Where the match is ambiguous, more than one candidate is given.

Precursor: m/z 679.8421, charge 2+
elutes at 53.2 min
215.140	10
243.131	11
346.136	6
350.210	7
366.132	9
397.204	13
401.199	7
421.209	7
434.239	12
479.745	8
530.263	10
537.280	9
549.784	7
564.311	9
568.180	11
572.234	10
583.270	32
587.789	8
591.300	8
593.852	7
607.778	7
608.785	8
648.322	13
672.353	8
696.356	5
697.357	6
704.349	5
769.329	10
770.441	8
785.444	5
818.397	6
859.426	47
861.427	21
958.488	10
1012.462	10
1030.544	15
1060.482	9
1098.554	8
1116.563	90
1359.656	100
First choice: LESAVYLADSYK (very strong)
Formula: C62H95N13O21; Precursor error: -5.1 ppm; Species: Flavobacterium johnsoniae; Neutral mass: 1357.670 Da; Order not fixed by the main ion series: L1-E2, S3-A4, A8-D9, S10-K12
Identified fragments:
m/z 215.14: a2
m/z 243.13: b2
m/z 397.20: y3
m/z 401.20: b4
m/z 421.21: y7-H2O²⁺
m/z 479.75: y8²⁺
m/z 549.78: y10-H2O²⁺
m/z 583.27: y5
m/z 696.36: y6
m/z 859.43: y7
m/z 958.49: y8
m/z 1098.55: y10-H2O
m/z 1116.56: y10

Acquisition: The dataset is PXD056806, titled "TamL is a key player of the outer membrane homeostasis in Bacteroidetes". The sample comes from Flavobacterium johnsoniae. Conditions of this sample: medium: CYE medium. Digestion: trypsin. Mass spectrometer used: timsTOF Pro.